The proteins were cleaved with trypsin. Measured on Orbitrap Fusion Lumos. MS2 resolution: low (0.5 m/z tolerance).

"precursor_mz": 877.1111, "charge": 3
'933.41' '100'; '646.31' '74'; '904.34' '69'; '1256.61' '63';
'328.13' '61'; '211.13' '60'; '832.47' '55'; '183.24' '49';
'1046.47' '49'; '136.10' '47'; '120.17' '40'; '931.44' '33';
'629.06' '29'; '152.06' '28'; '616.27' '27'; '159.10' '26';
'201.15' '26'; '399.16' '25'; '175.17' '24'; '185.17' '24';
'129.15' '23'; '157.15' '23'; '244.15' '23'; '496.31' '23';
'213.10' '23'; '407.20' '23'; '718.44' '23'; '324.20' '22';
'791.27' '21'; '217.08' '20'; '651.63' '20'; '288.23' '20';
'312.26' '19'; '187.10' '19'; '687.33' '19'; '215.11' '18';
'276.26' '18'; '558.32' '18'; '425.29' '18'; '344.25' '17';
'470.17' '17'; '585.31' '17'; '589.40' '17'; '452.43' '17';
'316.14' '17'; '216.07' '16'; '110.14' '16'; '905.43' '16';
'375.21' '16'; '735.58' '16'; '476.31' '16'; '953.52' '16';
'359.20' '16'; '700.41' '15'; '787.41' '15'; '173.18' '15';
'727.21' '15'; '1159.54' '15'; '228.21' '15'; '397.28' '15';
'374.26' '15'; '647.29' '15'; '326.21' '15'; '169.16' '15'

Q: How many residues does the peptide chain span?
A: It contains 23 residues.

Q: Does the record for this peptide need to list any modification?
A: Yes. Modification entry: oxidation on M4 and carbamidomethylation on C6.

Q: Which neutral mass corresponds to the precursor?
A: 2628.311 Da, i.e. (m/z − 1.00728) × 3.

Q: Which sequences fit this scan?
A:
1. LPVM(+15.99)TC(+57.02)WPDDAAPLITWGLTVTR (confident)

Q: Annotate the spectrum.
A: 159.10 imm W, 175.17 y1, 183.24 a2, 211.13 b2, 276.26 y2, 375.21 y3, 476.31 y4, 558.32 b5, 589.40 y5, 629.06 y11++, 646.31 y6, 647.29 y6 13C, 651.63 b11++, 687.33 b12++, 718.44 b6, 832.47 y7, 904.34 b7, 905.43 b7 13C, 933.41 y8, 1046.47 y9, 1159.54 y10, 1256.61 y11

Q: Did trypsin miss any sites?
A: The peptide contains none.

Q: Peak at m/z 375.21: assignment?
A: m/z 375.21 represents y3, namely the last 3 residues (VTR), charge 1+.

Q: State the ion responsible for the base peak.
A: That's y8 at m/z 933.41, in other words the last 8 residues (TWGLTVTR), charge 1+.